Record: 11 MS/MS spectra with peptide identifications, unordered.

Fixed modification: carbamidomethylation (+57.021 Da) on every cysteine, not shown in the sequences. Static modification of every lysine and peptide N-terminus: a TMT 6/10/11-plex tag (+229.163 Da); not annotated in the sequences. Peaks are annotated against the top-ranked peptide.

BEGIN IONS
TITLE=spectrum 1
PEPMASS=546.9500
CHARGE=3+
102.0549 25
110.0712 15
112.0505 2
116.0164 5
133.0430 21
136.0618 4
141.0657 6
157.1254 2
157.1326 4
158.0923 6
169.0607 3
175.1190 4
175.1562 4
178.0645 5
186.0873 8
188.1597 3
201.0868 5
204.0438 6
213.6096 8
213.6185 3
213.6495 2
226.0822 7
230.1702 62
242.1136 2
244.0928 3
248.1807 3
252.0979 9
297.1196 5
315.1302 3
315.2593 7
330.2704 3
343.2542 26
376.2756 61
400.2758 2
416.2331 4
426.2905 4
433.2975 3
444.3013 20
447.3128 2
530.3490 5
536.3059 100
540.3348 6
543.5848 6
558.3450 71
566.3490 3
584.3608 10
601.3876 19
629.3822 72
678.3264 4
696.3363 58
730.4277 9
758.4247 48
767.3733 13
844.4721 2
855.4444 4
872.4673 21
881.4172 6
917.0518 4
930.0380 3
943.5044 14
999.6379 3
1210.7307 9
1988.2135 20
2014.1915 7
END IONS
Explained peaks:
  376.2756 y1
  536.3059 y2
  696.3363 y3
  767.3733 y4
  881.4172 y5
  343.2542 b1
  444.3013 b2
  558.3450 b3
  629.3822 b4
  758.4247 b5
  872.4673 b6
  943.5044 b7
  678.3264 y3-H2O
  426.2905 b2-H2O
  540.3348 b3-H2O
  855.4444 b6-NH3
  315.2593 a1
  530.3490 a3
  601.3876 a4
  730.4277 a5
  844.4721 a6
  158.0923 int NA-CO
  186.0873 int NA
  201.0868 int AE
  226.0822 int EN-H2O
  244.0928 int EN
  297.1196 int NAE-H2O
  315.1302 int NAE
  102.0549 Imm-E
  133.0430 Imm-C(cam)
  230.1702 tag ion
Top hit: LTNAENACCK
Posterior probability: 99%

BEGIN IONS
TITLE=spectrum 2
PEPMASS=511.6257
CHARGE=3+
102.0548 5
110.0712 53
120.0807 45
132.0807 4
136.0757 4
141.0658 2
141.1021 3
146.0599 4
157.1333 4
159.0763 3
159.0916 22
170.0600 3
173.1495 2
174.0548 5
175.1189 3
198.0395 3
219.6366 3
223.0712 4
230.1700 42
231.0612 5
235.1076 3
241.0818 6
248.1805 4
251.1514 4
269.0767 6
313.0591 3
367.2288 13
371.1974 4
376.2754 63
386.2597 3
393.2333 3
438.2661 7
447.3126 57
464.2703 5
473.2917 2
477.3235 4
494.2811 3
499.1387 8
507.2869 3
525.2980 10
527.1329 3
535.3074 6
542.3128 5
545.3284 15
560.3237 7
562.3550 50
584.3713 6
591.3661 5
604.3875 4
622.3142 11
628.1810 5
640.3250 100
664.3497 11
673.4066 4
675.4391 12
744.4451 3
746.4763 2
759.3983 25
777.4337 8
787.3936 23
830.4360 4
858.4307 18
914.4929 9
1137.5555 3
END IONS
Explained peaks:
  376.2754 y1
  562.3550 y2
  675.4391 y3
  746.4763 y4
  367.2288 b1
  438.2661 b2
  219.6366 b2^2
  525.2980 b3
  640.3250 b4
  787.3936 b5
  858.4307 b6
  545.3284 y2-NH3
  507.2869 b3-H2O
  622.3142 b4-H2O
  759.3983 a5
  830.4360 a6
  141.0658 int AS-H2O
  159.0763 int AS
  110.0712 Imm-H
  120.0807 Imm-F
  159.0916 Imm-W
  230.1700 tag ion
Top hit: HASDFALWK
Posterior probability: 99%

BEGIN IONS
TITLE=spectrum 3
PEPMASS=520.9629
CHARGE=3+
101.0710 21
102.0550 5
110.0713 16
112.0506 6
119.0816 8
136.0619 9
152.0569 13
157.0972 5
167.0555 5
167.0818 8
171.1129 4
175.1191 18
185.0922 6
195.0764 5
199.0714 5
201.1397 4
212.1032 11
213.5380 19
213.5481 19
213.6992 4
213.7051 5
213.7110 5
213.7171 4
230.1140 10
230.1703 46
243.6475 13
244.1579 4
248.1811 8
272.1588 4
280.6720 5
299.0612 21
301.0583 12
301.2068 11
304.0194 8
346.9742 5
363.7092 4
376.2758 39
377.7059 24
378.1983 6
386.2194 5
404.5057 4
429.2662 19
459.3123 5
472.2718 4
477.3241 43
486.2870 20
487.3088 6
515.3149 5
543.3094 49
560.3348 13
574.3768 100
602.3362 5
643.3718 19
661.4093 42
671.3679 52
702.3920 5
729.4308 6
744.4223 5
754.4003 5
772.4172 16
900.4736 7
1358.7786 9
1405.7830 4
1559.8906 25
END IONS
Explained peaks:
  376.2758 y1
  477.3241 y2
  574.3768 y3
  661.4093 y4
  301.2068 b1
  429.2662 b2
  486.2870 b3
  543.3094 b4
  671.3679 b5
  772.4172 b6
  900.4736 b7
  459.3123 y2-H2O
  754.4003 b6-H2O
  515.3149 a4
  643.3718 a5
  744.4223 a6
  157.0972 int SP-CO
  167.0818 int SP-H2O
  185.0922 int SP
  212.1032 int QT-H2O
  230.1140 int QT
  101.0710 Imm-Q
  230.1703 tag ion
Top hit: AQGGQTQSPTK
Posterior probability: 99%

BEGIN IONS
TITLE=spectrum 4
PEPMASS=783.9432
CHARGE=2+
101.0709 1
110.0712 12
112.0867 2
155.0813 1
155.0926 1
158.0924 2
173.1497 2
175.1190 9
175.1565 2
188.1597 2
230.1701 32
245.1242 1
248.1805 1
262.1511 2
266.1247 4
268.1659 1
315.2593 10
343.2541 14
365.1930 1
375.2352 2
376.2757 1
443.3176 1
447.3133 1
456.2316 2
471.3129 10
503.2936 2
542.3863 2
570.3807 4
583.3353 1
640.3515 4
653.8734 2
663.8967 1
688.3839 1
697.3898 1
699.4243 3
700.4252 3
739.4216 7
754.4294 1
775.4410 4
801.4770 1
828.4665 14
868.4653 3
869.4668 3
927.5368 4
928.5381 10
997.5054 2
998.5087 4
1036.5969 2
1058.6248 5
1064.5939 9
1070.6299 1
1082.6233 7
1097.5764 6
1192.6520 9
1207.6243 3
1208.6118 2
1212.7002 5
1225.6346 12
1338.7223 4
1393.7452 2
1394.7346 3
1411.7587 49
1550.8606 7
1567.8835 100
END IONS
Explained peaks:
  175.1190 y1
  262.1511 y2
  375.2352 y3
  503.2936 y4
  640.3515 y5
  739.4216 y6
  868.4653 y7
  997.5054 y8
  343.2541 b1
  471.3129 b2
  570.3807 b3
  699.4243 b4
  828.4665 b5
  927.5368 b6
  1064.5939 b7
  1192.6520 b8
  158.0924 y1-NH3
  245.1242 y2-NH3
  315.2593 a1
  443.3176 a2
  542.3863 a3
  1036.5969 a7
  365.1930 int VHQ
  101.0709 Imm-Q
  110.0712 Imm-H
  112.0867 Imm-R-NH3
  230.1701 tag ion
Top hit: LQVEEVHQLSR
Posterior probability: 99%

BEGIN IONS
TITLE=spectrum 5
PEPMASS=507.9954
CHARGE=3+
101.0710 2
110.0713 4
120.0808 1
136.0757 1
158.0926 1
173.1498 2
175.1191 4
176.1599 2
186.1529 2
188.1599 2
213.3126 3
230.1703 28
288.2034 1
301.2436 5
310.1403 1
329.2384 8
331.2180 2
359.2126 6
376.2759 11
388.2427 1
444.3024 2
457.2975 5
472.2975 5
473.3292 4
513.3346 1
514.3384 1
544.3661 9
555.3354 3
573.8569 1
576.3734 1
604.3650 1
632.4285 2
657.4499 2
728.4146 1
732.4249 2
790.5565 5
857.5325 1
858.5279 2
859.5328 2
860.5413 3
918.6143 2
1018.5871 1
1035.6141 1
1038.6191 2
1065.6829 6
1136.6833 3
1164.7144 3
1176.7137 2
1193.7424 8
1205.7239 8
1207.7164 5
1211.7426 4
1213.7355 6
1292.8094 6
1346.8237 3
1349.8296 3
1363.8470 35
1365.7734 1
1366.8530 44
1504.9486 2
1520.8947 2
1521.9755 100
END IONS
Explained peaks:
  376.2759 y1
  790.5565 y3
  918.6143 y4
  1065.6829 y5
  1193.7424 y6
  329.2384 b1
  457.2975 b2
  604.3650 b3
  732.4249 b4
  573.8569 b6^2
  1176.7137 y6-NH3
  301.2436 a1
  576.3734 a3
  1521.9755 parent
  101.0710 Imm-Q
  120.0808 Imm-F
  230.1703 tag ion
Top hit: VQFQGKK
Posterior probability: 90%

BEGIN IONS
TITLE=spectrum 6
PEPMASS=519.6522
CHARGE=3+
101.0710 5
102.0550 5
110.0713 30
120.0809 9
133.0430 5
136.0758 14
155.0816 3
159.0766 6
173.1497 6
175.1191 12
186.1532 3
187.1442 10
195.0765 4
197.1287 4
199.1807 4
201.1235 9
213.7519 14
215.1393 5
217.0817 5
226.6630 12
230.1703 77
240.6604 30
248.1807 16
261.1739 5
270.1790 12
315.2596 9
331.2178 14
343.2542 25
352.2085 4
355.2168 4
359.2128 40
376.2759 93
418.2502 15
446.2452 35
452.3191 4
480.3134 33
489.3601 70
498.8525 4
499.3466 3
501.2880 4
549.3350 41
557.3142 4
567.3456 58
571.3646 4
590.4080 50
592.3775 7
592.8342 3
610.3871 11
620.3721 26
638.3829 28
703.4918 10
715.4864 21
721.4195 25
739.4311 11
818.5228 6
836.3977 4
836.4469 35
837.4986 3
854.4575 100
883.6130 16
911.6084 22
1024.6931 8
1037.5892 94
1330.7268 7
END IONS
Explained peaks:
  376.2759 y1
  489.3601 y2
  590.4080 y3
  703.4918 y4
  818.5228 y5
  343.2542 b1
  480.3134 b2
  240.6604 b2^2
  567.3456 b3
  638.3829 b4
  739.4311 b5
  854.4575 b6
  549.3350 b3-H2O
  620.3721 b4-H2O
  721.4195 b5-H2O
  836.4469 b6-H2O
  315.2596 a1
  452.3191 a2
  610.3871 a4
  159.0766 int SA
  187.1442 int LT-CO
  197.1287 int LT-H2O
  215.1393 int LT
  217.0817 int TD
  110.0713 Imm-H
  230.1703 tag ion
Top hit: IHSATDLTLK
Posterior probability: 99%

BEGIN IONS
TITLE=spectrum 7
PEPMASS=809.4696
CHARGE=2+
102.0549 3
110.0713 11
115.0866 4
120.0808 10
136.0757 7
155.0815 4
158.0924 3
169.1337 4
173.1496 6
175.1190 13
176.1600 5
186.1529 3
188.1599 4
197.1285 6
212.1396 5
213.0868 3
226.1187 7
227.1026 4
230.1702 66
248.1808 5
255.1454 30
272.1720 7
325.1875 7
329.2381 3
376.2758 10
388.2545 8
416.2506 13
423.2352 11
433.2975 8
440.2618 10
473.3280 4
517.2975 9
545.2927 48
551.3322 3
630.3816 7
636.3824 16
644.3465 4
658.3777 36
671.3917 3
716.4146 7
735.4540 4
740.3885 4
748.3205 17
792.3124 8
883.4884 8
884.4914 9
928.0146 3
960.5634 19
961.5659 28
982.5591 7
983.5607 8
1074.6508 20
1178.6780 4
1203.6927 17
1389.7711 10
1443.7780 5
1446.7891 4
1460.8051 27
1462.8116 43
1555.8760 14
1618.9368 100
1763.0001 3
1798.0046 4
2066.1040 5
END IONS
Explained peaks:
  175.1190 y1
  272.1720 y2
  440.2618 y4
  636.3824 y6
  735.4540 y7
  960.5634 y9
  416.2506 b1
  545.2927 b2
  658.3777 b3
  883.4884 b5
  982.5591 b6
  1178.6780 b8
  158.0924 y1-NH3
  255.1454 y2-NH3
  423.2352 y4-NH3
  388.2545 a1
  517.2975 a2
  630.3816 a3
  325.1875 int PQV
  102.0549 Imm-E
  230.1702 tag ion
  884.4914 b5 13C
  983.5607 b6 13C
Top hit: WELPQVPVPAPR
Posterior probability: 99%

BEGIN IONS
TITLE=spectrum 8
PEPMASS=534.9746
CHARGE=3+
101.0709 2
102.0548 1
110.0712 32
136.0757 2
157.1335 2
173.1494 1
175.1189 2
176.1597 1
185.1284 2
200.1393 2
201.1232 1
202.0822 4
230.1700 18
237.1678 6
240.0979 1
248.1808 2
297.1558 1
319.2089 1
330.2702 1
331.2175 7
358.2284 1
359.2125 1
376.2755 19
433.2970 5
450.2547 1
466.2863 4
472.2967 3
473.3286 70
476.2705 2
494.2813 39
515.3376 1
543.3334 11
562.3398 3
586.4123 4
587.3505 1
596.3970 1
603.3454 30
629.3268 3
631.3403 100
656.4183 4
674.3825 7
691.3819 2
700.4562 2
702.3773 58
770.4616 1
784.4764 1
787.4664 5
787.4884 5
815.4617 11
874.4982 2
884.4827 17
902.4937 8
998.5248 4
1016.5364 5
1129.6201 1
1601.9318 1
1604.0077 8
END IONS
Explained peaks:
  376.2755 y1
  433.2970 y2
  562.3398 y3
  691.3819 y4
  359.2125 b1
  472.2967 b2
  543.3334 b3
  656.4183 b4
  784.4764 b5
  331.2175 a1
  515.3376 a3
  101.0709 Imm-Q
  102.0548 Imm-E
  230.1700 tag ion
Top hit: ELALQQEEGK
Posterior probability: 90%

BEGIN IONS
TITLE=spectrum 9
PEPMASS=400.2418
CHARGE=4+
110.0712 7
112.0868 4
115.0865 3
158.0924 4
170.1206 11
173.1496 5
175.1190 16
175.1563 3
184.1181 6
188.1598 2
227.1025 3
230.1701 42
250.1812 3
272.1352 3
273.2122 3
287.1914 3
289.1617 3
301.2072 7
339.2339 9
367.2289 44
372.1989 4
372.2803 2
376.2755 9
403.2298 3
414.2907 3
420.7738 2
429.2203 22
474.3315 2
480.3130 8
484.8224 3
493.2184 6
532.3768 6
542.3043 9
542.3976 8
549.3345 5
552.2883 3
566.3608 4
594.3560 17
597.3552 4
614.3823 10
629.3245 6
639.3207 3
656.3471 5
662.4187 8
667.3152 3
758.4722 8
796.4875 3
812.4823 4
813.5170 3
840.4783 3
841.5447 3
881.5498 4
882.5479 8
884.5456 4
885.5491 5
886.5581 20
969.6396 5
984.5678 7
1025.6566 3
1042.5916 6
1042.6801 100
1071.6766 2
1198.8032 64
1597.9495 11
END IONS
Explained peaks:
  175.1190 y1
  532.3768 y2
  758.4722 y4
  984.5678 y6
  250.1812 b2^2
  614.3823 b3
  840.4783 b5
  158.0924 y1-NH3
  597.3552 b3-NH3
  812.4823 a5
  1597.9495 parent
  112.0868 Imm-R-NH3
  230.1701 tag ion
Top hit: LRDPEPEKR
Posterior probability: 90%

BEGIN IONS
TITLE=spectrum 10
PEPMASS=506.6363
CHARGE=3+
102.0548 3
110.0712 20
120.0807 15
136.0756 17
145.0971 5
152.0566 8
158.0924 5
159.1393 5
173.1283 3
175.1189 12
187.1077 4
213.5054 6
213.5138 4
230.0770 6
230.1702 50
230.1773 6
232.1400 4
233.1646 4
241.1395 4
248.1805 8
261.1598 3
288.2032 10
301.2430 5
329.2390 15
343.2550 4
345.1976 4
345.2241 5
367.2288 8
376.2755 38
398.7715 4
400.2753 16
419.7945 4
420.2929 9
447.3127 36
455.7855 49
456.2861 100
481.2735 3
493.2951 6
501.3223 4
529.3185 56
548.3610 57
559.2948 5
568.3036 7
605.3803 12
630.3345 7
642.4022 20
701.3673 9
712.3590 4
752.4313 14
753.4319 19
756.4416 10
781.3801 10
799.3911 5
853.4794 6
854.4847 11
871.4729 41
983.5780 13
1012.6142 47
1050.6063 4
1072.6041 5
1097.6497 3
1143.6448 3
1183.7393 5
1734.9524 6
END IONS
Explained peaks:
  376.2755 y1
  447.3127 y2
  548.3610 y3
  329.2390 b1
  400.2753 b2
  529.3185 b3
  642.4022 b4
  756.4416 b5
  871.4729 b6
  301.2430 a1
  501.3223 a3
  102.0548 Imm-E
  230.1702 tag ion
Top hit: VAELNDVTAK
Posterior probability: 99%

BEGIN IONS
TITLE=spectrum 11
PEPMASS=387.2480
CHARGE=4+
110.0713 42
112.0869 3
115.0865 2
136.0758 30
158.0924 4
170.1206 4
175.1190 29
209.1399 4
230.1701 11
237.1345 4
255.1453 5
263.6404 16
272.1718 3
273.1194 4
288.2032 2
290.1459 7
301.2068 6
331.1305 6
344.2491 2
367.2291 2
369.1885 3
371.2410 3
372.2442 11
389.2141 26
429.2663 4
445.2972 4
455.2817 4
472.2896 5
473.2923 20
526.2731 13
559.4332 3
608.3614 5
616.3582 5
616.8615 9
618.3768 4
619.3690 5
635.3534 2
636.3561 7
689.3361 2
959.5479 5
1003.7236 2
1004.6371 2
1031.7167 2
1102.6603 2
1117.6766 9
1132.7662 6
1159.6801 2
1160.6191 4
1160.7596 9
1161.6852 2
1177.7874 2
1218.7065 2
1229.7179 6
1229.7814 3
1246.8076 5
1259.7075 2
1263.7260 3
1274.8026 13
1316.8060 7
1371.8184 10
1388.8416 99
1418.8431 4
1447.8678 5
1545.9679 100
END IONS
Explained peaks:
  175.1190 y1
  272.1718 y2
  959.5479 y6
  1031.7167 b3
  1160.7596 b4
  1274.8026 b5
  158.0924 y1-NH3
  255.1453 y2-NH3
  369.1885 y3-NH3
  559.4332 a1
  1003.7236 a3
  1132.7662 a4
  1246.8076 a5
  1545.9679 parent
  112.0869 Imm-R-NH3
  230.1701 tag ion
Top hit: KSKENPR
Posterior probability: 90%

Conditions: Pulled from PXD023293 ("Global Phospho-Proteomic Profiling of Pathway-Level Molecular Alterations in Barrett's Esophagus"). The sample derives from Homo sapiens. Digestion protease: trypsin. Instrument used: Q Exactive HF-X. Fragment m/z values are singly charged equivalents where a charge could be assigned, and as recorded otherwise.